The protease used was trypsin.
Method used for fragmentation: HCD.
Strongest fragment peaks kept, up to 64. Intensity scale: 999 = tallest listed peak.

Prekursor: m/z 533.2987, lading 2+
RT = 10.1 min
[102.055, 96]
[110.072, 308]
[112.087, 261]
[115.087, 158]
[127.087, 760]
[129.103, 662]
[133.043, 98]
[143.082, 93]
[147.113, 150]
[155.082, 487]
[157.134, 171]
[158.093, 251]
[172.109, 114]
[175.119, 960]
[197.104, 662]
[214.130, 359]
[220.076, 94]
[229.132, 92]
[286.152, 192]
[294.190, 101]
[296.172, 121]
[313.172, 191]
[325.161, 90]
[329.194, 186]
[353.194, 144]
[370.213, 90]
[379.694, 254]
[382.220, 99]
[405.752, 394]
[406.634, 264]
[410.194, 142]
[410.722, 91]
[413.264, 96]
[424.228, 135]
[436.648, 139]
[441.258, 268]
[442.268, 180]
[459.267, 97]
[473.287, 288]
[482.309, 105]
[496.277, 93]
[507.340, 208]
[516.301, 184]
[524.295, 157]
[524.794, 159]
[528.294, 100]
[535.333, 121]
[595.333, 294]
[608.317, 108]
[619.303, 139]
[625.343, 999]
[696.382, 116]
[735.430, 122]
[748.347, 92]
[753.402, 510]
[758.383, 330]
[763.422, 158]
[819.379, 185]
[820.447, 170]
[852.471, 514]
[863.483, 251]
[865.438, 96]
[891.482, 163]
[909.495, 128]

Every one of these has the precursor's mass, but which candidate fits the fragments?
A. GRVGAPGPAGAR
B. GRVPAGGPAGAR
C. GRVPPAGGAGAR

GRVGAPGPAGAR, labeled A. A count of matched b and y ions gives 14 for A, 11 for B and 9 for C.

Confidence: firm
Identified fragments:
112.09: R-NH3 immonium
127.09: int(PG-CO)
155.08: int(PG)
158.09: y(1)-NH3
175.12: y(1)
197.10: b(2)-NH3
214.13: b(2)
229.13: y(2)-NH3
286.15: y(3)-NH3
296.17: b(3)-NH3
313.17: y(7)++
353.19: b(4)-NH3
410.72: b(10)++
413.26: a(5)
424.23: b(5)-NH3
441.26: b(5)
496.28: y(11)-NH3++
524.30: p-H2O++
524.79: p-H2O++ 13C
528.29: y(6)
595.33: b(7)
608.32: y(7)-NH3
625.34: y(7)
696.38: y(8)
735.43: a(9)
753.40: y(9)
763.42: b(9)
820.45: b(10)
852.47: y(10)
863.48: a(11)
891.48: b(11)